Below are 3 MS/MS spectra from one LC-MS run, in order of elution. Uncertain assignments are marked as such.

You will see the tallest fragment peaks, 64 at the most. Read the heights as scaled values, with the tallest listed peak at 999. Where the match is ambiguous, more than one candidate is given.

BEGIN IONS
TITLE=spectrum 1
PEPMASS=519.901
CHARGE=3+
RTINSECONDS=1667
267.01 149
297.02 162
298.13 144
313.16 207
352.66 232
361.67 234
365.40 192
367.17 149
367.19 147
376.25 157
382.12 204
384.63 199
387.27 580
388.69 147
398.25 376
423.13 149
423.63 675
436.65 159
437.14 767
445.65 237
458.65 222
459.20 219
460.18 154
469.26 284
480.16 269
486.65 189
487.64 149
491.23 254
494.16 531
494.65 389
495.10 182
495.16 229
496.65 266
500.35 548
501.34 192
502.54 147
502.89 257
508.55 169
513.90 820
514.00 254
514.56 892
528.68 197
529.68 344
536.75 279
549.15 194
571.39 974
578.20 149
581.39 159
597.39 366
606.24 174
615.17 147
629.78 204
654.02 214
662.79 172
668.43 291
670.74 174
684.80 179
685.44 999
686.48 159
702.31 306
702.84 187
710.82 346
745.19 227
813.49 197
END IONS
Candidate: unidentified

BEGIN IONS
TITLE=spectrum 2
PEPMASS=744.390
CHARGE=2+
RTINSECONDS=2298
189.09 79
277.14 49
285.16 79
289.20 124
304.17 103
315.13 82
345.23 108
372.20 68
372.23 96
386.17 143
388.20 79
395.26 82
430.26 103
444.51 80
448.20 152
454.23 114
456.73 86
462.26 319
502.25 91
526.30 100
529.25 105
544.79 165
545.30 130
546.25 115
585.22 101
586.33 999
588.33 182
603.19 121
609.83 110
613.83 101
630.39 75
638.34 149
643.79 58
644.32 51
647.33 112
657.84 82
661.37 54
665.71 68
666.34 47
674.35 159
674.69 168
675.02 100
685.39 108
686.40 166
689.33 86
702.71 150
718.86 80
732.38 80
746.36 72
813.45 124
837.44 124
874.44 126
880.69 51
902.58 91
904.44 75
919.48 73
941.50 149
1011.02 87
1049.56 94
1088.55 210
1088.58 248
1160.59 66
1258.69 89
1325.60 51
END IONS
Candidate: no confident match

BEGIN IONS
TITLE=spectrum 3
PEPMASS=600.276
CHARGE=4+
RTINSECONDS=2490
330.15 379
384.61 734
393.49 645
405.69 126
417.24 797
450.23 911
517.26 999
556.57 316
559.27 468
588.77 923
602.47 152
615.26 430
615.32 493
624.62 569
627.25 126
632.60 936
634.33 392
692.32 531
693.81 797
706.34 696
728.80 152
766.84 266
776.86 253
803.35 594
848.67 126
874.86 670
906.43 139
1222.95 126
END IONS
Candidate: no peptide assigned

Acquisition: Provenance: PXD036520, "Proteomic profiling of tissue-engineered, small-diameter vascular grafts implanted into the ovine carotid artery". The sample under study is from Ovis aries. Proteomic profiling of biodegradable small-diameter tissue-engineered vascular grafts explanted from the sheep carotid artery after long-term implantation, to find molecular signatures of graft remodelling or failure. Grafts are compared with intact contralateral carotid arteries from the same animals. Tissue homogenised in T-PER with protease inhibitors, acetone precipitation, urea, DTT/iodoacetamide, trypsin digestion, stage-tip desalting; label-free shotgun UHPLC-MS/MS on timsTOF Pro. Digested with trypsin. MS used: timsTOF Pro.